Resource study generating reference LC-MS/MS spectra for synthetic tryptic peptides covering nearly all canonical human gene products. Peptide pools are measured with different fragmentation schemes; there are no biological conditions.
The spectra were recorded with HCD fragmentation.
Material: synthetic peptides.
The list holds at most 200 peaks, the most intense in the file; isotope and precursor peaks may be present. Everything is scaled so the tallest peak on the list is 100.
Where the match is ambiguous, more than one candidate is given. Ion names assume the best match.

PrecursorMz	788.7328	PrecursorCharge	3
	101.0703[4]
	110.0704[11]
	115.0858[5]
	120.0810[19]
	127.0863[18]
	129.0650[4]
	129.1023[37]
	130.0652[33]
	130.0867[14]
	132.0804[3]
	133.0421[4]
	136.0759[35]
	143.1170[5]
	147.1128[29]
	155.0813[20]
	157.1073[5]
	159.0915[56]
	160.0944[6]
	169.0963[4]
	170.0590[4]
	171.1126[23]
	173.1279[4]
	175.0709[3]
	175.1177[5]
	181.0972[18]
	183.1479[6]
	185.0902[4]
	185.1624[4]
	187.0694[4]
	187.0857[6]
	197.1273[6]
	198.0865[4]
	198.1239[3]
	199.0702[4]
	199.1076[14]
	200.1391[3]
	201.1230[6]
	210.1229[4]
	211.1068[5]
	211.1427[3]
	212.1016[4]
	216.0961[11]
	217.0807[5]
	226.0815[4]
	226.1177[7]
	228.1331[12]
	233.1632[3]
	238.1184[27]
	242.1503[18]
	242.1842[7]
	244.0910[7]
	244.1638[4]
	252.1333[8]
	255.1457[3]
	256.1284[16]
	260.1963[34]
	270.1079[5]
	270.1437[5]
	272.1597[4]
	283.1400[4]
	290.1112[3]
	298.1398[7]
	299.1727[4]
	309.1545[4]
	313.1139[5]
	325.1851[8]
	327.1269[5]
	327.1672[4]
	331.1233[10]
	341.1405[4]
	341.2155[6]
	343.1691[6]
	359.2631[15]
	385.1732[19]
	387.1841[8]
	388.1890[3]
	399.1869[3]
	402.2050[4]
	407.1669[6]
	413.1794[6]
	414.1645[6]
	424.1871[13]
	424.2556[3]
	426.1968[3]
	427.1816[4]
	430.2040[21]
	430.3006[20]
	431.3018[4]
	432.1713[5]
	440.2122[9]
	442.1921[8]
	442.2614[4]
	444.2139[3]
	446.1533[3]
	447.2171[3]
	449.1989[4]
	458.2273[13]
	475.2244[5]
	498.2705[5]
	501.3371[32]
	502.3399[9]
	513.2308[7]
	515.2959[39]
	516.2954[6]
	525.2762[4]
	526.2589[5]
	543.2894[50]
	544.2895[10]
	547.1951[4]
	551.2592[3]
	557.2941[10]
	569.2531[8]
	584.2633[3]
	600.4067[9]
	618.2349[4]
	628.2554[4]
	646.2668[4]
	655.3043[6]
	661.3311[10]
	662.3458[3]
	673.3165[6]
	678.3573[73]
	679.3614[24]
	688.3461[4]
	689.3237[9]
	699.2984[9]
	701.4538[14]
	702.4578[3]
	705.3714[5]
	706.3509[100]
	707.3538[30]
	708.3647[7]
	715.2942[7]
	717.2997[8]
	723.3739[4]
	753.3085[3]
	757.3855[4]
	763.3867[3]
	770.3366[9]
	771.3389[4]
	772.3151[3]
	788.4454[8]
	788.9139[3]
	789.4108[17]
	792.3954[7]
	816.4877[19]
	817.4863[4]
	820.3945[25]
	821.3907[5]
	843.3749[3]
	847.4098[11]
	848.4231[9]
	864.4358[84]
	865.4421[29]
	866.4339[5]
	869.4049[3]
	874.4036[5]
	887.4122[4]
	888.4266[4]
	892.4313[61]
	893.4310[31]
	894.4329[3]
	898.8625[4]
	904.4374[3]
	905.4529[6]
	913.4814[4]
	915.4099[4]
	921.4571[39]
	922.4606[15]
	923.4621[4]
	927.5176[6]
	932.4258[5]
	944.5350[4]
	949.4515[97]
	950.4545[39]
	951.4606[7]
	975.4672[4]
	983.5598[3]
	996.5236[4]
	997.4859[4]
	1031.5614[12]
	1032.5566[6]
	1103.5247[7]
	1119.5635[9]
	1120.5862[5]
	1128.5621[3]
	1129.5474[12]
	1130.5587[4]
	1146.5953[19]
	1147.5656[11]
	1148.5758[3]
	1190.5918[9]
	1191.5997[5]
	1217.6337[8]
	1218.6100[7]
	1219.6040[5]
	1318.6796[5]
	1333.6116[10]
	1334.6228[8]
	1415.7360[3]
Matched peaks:
y1	147.1128
y2	260.1963
y3	359.2631
y4	430.3006
y5	501.3371
y6	600.4067
y7	701.4538
y8	816.4877
y9	944.5350
y10	1031.5614
y11	1146.5953
y12	1217.6337
y13	1318.6796
y14	1415.7360
b3	343.1691
b4	430.2040
b5	543.2894
b6	706.3509
b7	892.4313
b8	949.4515
b8++	475.2244
b10	1147.5656
b12	1333.6116
b17++	932.4258
y1-H2O	129.1023
y1-NH3	130.0867
y2-H2O	242.1842
y9-NH3	927.5176
b4-NH3	413.1794
b5-H2O	525.2762
b5-NH3	526.2589
b6-H2O	688.3461
b6-NH3	689.3237
b10-H2O	1129.5474
a5	515.2959
a6	678.3573
a7	864.4358
a8	921.4571
GP-CO internal	127.0863
VA-CO internal	143.1170
GP internal	155.0813
VA internal	171.1126
SI-CO internal	173.1279
PT-H2O internal	181.0972
GE internal	187.0694
SQ-H2O internal	198.0865
ES-H2O internal	199.0702
PT internal	199.1076
SI internal	201.1230
SQ internal	216.0961
ES internal	217.0807
GPT-H2O internal	238.1184
VAA internal	242.1503
QD internal	244.0910
PTA-H2O internal	252.1333
GPT internal	256.1284
PTA internal	270.1437
TVA internal	272.1597
DSQ-H2O internal	313.1139
GPTA internal	327.1672
DSQ internal	331.1233
VAAV internal	341.2155
PTAD internal	385.1732
GESI internal	387.1841
SQDT internal	432.1713
DSQD internal	446.1533
Q immonium	101.0703
Y immonium	136.0759
W immonium	159.0915
W immonium isotope	160.0944
GESI internal isotope	388.1890
y4 isotope	431.3018
y5 isotope	502.3399
a5 isotope	516.2954
b5 isotope	544.2895
a6 isotope	679.3614
y7 isotope	702.4578
b6 isotope	707.3538
y8 isotope	817.4863
a7 isotope	865.4421
b7 isotope	893.4310
b7 2nd isotope	894.4329
a8 isotope	922.4606
a8 2nd isotope	923.4621
b8 isotope	950.4545
b8 2nd isotope	951.4606
y10 isotope	1032.5566
b10-H2O isotope	1130.5587
b10 isotope	1148.5758
b12 isotope	1334.6228
ID: RGESIYWGPTADSQDTVAAVLK [confident]
Mods: none
Elemental formula: C104H162N28O35
Precursor mass error: +0.4 ppm
Order not shown by the fragments: R1-E3